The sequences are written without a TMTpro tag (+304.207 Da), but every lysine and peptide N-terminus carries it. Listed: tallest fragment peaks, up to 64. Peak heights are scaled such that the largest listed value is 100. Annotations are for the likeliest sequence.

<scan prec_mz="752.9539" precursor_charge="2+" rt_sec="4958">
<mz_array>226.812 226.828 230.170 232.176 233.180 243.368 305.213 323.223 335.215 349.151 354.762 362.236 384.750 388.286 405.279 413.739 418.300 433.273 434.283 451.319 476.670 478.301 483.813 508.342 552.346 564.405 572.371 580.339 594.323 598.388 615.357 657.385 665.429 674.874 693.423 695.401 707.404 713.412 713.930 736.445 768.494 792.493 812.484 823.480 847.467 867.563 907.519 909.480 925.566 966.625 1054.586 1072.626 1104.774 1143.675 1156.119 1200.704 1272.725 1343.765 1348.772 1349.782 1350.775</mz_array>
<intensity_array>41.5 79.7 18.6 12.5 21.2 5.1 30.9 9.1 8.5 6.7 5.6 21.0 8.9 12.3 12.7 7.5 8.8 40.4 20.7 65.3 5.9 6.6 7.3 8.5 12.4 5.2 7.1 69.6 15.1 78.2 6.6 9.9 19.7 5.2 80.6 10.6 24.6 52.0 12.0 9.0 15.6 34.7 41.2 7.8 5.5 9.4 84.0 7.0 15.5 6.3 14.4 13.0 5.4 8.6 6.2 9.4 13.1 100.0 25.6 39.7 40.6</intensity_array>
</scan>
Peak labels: y1 +K at 451.319, y2 +F at 598.388, y3 +D at 713.412, y4 +V at 812.484, y5 +I at 925.566, y6 +F at 1072.626, y7 +A at 1143.675, b1 +G at 362.236, b2 +A at 433.273, b3 +F at 580.339, b4 +I at 693.423, b5 +V at 792.493, b6 +D at 907.519, b7 +F at 1054.586, y3-H2O at 695.401, a2 at 405.279, a3 at 552.346, a4 at 665.429, cleaved tag at 305.213
Match: GAFIVDFK (confidence 0.99)
Mods: only the fixed ones | Elemental formula: C60[13C]14H115N11[15N]4O17 | Share of listed intensity explained: 51% | Cleavages seen: 7 of 7 | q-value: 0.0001 | From protein: Large ribosomal subunit protein uL10 (rplJ, Q6MJ05) | Position in protein: 29-36 | Neutral mass: 1503.893 Da | Order not shown by the fragments: none

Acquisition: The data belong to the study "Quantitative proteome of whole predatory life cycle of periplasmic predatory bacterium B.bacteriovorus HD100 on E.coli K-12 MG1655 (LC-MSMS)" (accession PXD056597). Sampled organism(s): Bdellovibrio bacteriovorus HD100. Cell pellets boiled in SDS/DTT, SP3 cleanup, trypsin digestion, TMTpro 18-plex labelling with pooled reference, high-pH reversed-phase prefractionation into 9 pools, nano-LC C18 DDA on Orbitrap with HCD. Recorded for this sample: strain: HD100 and K-12 MG1655; material: cell pellet; genotype: wild type; medium: Ca/HEPES buffer. Peptides were generated by digestion with trypsin. Instrument used: Orbitrap Fusion Lumos.